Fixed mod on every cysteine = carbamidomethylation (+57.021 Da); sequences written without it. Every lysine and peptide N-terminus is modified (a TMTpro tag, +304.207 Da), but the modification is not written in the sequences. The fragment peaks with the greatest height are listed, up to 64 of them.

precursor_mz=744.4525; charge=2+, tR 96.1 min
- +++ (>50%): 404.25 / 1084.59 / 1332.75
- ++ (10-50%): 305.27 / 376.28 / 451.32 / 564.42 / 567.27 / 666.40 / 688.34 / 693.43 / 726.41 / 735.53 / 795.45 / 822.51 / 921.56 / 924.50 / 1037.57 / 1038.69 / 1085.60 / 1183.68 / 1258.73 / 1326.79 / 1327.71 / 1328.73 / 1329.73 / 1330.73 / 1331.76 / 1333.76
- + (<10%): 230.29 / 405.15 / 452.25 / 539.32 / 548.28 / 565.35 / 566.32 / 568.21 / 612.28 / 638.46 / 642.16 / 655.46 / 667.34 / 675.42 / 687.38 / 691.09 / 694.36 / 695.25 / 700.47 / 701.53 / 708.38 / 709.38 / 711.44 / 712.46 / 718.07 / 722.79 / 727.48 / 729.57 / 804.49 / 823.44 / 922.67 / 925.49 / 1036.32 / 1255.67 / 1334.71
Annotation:
376.28  a1
404.25  b1
405.15  b1 isotope
451.32  y1
452.25  y1 isotope
539.32  a2
564.42  y2
565.35  y2 isotope
567.27  b2
568.21  b2 isotope
638.46  a3
666.40  b3
667.34  b3 isotope
675.42  y3-H2O
693.43  y3
694.36  y3 isotope
735.53  prec-H2O 2+
795.45  b4
804.49  y4-H2O
822.51  y4
823.44  y4 isotope
921.56  y5
922.67  y5 isotope
924.50  b5
925.49  b5 isotope
1037.57  b6
1038.69  b6 isotope
1084.59  y6
1085.60  y6 isotope
Assignment: VYVEELK - confident, 99%
Modified residues: only the fixed ones
Share of listed intensity explained: 57%
Bond coverage: 6 of 6
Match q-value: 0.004
Protein: Beta-lactoglobulin (LGB, P02754)
Position in protein: 57-63
Measured neutral mass: 1486.890 Da
Residues whose order the peaks leave open: none

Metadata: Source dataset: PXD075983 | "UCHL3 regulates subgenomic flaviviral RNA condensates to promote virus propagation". Species: Homo sapiens. Sample details: strain: HEK293; material: streptavidin pulldown of cell lysate; extract: biotinylated proteins (BASU proximity labelling, streptavidin enrichment); mixed conditions: ZIKV sfRNA-BoxB or control RNA motif, Zika virus or mock infection. The protein sample was treated with trypsin for digestion. Mass spectrometer: Q Exactive HF. Fragmentation method: CID. Fragment tolerance: 0.5 m/z.